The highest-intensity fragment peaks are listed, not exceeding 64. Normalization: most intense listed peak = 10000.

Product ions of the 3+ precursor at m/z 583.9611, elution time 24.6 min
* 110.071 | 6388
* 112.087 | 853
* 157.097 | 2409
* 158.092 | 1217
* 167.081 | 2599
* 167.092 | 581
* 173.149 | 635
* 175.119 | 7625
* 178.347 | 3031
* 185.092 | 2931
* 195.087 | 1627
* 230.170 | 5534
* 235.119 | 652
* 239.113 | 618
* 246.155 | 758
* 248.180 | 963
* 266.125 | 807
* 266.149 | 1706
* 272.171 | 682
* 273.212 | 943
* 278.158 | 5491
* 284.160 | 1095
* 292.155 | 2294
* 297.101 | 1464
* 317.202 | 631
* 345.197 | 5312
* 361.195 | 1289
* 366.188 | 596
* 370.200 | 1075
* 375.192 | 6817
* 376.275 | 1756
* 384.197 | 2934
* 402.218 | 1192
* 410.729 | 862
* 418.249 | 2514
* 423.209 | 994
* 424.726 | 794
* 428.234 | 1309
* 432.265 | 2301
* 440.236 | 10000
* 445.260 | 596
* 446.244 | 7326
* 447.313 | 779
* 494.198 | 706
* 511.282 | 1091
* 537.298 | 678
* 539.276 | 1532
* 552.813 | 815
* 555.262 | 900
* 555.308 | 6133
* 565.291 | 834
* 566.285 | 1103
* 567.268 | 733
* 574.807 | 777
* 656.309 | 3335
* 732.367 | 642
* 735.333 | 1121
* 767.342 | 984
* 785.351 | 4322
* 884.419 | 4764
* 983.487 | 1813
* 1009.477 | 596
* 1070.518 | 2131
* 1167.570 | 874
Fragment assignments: 110.071 (imm. H) | 112.087 (imm. R-NH3) | 157.097 (internal PS-CO) | 158.092 (y1-NH3) | 167.081 (internal PS-H2O) | 167.092 (internal GH-CO) | 175.119 (y1) | 185.092 (internal PS) | 195.087 (internal GH) | 230.170 (intact tag) | 235.119 (internal HP) | 239.113 (internal TH) | 246.155 (y2) | 266.125 (internal GHA) | 266.149 (internal PSV-H2O) | 284.160 (internal PSV) | 292.155 (b3^2+) | 317.202 (a1) | 345.197 (b1) | 366.188 (y3-NH3) | 375.192 (b5-H2O^2+) | 384.197 (b5^2+) | 418.249 (a2) | 423.209 (y4-NH3) | 424.726 (b6-H2O^2+) | 428.234 (b2-H2O) | 440.236 (y4) | 446.244 (b2) | 555.262 (y5) | 555.308 (a3) | 565.291 (b3-H2O) | 656.309 (y6) | 767.342 (y7-H2O) | 785.351 (y7) | 884.419 (y8) | 983.487 (y9) | 1070.518 (y10) | 1167.570 (y11)
Interpretation: (tmt)-DTHPSVVETDGHAR (secure)
Mods: a TMT 6/10/11-plex tag on the N-terminus
Formula: C70[13C]4H117N22[15N]O26
Intensity explained: 76%
Bond coverage: 12 of 13
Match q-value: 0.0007
Protein match: Rho guanine nucleotide exchange factor 5 (ARHGEF5, Q12774)
Measured neutral mass: 1748.861 Da
Order not fixed by the main ion series: G11-H12

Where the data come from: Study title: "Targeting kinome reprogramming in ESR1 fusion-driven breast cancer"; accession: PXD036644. Species in the dataset: Homo sapiens and Mus musculus. Sample conditions: material: patient-derived xenograft tumor; clinical group: ER-positive breast cancer; fraction: 05. Proteins were proteolysed with trypsin. The instrument was LTQ Orbitrap, and the fragmentation method was HCD.